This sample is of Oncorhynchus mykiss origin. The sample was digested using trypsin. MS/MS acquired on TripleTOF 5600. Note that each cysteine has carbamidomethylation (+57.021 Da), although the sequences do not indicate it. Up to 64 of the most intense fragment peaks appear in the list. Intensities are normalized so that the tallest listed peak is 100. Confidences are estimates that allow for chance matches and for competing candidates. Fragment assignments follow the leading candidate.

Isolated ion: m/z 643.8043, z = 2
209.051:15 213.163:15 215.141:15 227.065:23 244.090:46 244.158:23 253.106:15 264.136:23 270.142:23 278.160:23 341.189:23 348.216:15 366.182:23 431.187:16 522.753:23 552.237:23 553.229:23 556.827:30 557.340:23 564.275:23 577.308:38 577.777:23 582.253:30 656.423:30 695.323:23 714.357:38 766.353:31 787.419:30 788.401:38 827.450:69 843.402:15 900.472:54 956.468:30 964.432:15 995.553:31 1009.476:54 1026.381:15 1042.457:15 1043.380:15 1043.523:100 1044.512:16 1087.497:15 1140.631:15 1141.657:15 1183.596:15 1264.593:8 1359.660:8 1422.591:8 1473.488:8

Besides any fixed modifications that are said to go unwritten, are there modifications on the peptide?
The answer is no.

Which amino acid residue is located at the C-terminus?
It is lysine (K).

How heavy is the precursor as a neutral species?
Evaluating 2 × (m/z − 1.00728) gives 1285.594 Da.

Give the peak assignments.
y2	278.160
y5	577.308
y6	714.357
y7	827.450
y9	1043.523
b2	244.090
b9	1009.476
y10-NH3++	577.777
b2-NH3	227.065
internal-LHD	366.182

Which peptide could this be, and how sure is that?
DQSELHDLAMK 99%

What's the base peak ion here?
m/z 1043.523 corresponds to y9, i.e. the last 9 residues (SELHDLAMK), charge 1+.

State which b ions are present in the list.
b2 and b9.